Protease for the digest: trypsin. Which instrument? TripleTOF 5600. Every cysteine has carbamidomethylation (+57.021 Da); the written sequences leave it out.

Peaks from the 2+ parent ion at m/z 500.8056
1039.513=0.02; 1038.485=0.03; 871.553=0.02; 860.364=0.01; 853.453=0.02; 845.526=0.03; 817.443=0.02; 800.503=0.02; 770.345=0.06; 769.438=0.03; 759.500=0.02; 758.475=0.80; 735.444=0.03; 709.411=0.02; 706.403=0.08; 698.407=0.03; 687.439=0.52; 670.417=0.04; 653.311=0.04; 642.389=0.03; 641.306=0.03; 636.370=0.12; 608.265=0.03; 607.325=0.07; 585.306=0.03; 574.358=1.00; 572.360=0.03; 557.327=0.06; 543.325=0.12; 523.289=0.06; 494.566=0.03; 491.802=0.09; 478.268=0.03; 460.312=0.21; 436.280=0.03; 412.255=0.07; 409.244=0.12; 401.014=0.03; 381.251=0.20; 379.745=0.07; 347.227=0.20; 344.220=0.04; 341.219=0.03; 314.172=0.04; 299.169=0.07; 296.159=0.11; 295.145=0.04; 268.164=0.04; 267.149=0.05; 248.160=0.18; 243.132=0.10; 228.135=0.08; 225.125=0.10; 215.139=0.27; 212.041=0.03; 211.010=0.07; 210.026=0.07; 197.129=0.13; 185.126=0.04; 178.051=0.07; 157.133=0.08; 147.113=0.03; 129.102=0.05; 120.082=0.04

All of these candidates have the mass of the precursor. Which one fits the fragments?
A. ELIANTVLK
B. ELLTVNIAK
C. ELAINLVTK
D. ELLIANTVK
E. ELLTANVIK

Candidate C. Matched b and y ions: 8 for A, 6 for B, 13 for C, 7 for D and 6 for E.

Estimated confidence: 0.99
Peak annotations:
* 574.358 = y5
* 758.475 = y7
* 687.439 = y6
* 215.139 = a2
* 460.312 = y4
* 347.227 = y3
* 248.160 = y2
* 636.370 = b6-H2O
* 409.244 = b4-H2O
* 296.159 = b3-H2O
* 225.125 = b2-H2O
* 243.132 = b2
* 491.802 = parent-H2O^2
* 228.135 = IN internal
* 157.133 = LA-CO internal
* 299.169 = AIN internal
* 412.255 = LAIN internal
* 379.745 = y7^2
* 557.327 = y5-NH3
* 523.289 = b5-H2O
* 129.102 = y1-H2O
* 344.220 = y6^2
* 314.172 = b3
* 670.417 = y6-NH3
* 185.126 = LA internal
* 735.444 = b7-H2O
* 341.219 = INL internal
* 436.280 = y8^2
* 147.113 = y1
* 871.553 = y8